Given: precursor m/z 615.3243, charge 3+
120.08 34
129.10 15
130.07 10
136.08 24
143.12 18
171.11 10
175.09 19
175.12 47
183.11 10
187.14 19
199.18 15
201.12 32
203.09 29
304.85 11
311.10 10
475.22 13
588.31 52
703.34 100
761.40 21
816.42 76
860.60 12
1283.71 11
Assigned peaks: 175.12 -> y1 +R, 475.22 -> y4 +NAD, 588.31 -> y5 +L, 703.34 -> y6 +D, 816.42 -> y7 +I, 203.09 -> b2 +MA, 175.09 -> a2, 143.12 -> internal AV-CO, 171.11 -> internal AV, 183.11 -> internal VT-H2O, 201.12 -> internal VT
Sequence: MAVGLGADVTIIDLNADR (90%)
Modified residues: none
Theoretical neutral mass: 1842.9509 Da
Explained intensity: 69%
Backbone bonds with an ion: 6 of 17
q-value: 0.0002
Organism: Bacillus subtilis
Measured neutral mass: 1842.951 Da
Residues whose order the peaks leave open: M1-A2, V3-I11, N15-D17

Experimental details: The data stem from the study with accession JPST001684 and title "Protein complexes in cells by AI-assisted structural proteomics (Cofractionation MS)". In terms of species, the sample is from Bacillus subtilis subsp. subtilis str. 168. Recorded for this sample: strain: 168. The sample was digested using trypsin. The mass spectrometer was Q Exactive.